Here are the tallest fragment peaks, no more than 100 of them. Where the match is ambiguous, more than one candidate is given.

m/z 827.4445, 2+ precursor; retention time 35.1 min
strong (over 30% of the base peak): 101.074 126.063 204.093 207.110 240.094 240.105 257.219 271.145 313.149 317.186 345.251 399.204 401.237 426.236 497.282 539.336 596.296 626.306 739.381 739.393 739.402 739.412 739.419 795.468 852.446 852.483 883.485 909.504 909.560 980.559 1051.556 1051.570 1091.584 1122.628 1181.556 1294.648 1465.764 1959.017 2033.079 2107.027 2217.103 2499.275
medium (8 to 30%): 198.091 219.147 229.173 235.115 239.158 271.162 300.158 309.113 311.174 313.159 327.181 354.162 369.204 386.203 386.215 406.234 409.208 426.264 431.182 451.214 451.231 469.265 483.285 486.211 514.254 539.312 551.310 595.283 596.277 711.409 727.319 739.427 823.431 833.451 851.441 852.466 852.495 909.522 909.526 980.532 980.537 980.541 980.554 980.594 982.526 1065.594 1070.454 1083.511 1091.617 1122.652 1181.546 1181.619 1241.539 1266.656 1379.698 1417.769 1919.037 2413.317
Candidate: LPSQLAEIGAAAQQSLG (secure)
Monoisotopic mass: 1652.8733 Da
Precursor error: +0.7 ppm
Explained intensity: 15%
Backbone bonds with an ion: 9 of 16
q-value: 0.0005
Protein: CDK5 regulatory subunit-associated protein 3 (CDK5RAP3, Q96JB5)
Residues: 186-202
Organism: Homo sapiens
Measured neutral mass: 1652.874 Da
Marked peaks: 426.236: b4, 539.312: b5, 739.402: b7, 852.483: b8, 909.504: b9, 980.541: b10, 1051.570: b11, 1122.628: b12, 1465.764: b15, 386.203: y4-18, 514.254: y5-18, 409.208: b4-17

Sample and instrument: Derived from Homo sapiens. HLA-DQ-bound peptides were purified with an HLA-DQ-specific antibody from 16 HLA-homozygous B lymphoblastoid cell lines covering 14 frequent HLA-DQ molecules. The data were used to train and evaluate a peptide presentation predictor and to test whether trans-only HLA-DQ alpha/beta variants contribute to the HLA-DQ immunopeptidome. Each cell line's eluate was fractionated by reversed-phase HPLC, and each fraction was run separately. Experimental condition: run type: fraction series; strain: IHW09090; material: HLA-homozygous B lymphoblastoid cells; medium: RPMI with 15% fetal bovine serum and sodium pyruvate; extract: HLA-DQ-bound peptides (SPVL3 antibody affinity eluate); fraction: RP-HPLC fraction 24. Digestion enzyme: none used. What were the spectra measured on? TripleTOF 5600.